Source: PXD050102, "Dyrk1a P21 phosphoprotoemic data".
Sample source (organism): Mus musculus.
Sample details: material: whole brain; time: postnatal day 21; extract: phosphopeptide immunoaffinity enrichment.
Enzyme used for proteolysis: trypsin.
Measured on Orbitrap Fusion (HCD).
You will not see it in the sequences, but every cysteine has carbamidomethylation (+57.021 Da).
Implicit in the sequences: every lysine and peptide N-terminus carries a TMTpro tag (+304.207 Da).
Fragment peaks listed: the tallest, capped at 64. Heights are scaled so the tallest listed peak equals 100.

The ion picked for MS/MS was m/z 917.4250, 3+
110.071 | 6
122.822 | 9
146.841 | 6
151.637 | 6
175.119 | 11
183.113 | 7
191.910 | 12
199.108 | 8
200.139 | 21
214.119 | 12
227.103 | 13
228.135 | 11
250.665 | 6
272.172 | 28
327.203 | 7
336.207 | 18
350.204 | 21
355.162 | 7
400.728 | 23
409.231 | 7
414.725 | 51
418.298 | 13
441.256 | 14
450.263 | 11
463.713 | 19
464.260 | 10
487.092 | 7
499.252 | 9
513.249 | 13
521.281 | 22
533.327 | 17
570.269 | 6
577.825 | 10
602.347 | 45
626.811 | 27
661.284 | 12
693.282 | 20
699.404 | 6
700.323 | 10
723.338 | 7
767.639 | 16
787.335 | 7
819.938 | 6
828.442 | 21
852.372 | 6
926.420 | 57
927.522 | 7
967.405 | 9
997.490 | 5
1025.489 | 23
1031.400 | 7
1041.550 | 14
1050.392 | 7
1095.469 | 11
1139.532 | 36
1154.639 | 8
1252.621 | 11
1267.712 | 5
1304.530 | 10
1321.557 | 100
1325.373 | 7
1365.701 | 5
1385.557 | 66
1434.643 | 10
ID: LDS(ph)PEVNIIPEQDECM(ox)AHPR
Est. probability: 0.99
Other possibilities: none in contention
PTMs: phosphorylation on S3 and oxidation on M16
Elemental formula: C106[13C]7H182N29[15N]2O42PS2
Monoisotopic mass: 2749.2413 Da
Share of listed intensity explained: 64%
Cleavages seen: 13 of 19
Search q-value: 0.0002
Protein: NK-tumor recognition protein (Nktr, P30415)
Protein positions: 1146-1165
Organism: Mus musculus
Neutral mass: 2749.253 Da
Stretches of unproven order: P4-E5, P10-Q12, D13-E14, C15-A17
Peak labels:
110.071: imm H
175.119: y1+
199.108: int PE-CO
200.139: int NI-CO
214.119: int VN
227.103: int PE
228.135: int NI
272.172: y2+
327.203: int VNI
355.162: int PEQ
409.231: y3+
418.298: b1+
533.327: b2+
602.347: b3-H3PO4+
661.284: y11-CH4SO++
693.282: y11++
699.404: b4-H3PO4+
700.323: b3+
723.338: y6-CH4SO+
787.335: y6+
828.442: b5-H3PO4+
926.420: b5+
967.405: y8-CH4SO+
997.490: a6+
1025.489: b6+
1031.400: y8+
1041.550: b7-H3PO4+
1095.469: y9-CH4SO+
1139.532: b7+
1154.639: b8-H3PO4+
1252.621: b8+
1267.712: b9-H3PO4+
1321.557: y11-CH4SO+
1365.701: b9+
1385.557: y11+
1434.643: y12-CH4SO+